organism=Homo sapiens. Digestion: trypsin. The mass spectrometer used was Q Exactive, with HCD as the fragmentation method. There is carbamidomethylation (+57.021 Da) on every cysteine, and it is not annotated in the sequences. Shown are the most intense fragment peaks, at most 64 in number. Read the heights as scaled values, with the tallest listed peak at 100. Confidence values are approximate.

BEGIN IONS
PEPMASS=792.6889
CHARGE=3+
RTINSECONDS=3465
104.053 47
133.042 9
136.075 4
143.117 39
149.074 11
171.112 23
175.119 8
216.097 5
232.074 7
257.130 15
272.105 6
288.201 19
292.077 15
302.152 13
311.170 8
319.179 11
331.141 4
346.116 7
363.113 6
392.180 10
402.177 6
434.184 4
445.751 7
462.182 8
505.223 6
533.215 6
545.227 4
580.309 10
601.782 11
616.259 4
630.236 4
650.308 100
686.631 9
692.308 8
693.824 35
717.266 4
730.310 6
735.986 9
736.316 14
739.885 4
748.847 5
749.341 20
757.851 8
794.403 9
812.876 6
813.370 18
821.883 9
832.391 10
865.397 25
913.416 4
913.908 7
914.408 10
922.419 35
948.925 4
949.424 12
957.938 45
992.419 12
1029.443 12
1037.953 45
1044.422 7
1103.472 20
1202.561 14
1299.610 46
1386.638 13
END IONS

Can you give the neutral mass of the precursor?
Applying (m/z − 1.00728) × 3 yields 2375.045 Da.

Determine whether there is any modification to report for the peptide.
No reportable modification.

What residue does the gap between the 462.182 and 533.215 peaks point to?
That is a gap of 71.033, so it matches alanine (A) (residue mass 71.037).

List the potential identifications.
GLMCANSQQSPPLCHDYELR
ID confidence: 99%

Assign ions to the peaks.
104.053 imm M, 133.042 imm C(cam), 136.075 imm Y, 143.117 a2, 171.112 b2, 175.119 y1, 216.097 SQ internal, 232.074 CA internal, 288.201 y2, 292.077 MC internal, 302.152 b3, 346.116 CAN internal, 363.113 MCA internal, 434.184 a4, 462.182 b4, 505.223 a5, 533.215 b5, 580.309 y4, 601.782 y9++, 630.236 b6-NH3, 650.308 y10++, 692.308 y17+++, 693.824 y11++, 717.266 b7-NH3, 735.986 y18+++, 736.316 y18+++ 13C, 748.847 y12-H2O++, 749.341 y12-NH3++, 757.851 y12++, 812.876 y13-H2O++, 813.370 y13-NH3++, 821.883 y13++, 832.391 y6, 865.397 y14++, 913.416 y15-H2O++, 913.908 y15-NH3++, 914.408 y15-NH3++ 13C, 922.419 y15++, 948.925 y16-H2O++, 949.424 y16-NH3++, 957.938 y16++, 992.419 y7, 1029.443 y17-NH3++, 1037.953 y17++, 1103.472 y18++, 1202.561 y9, 1299.610 y10, 1386.638 y11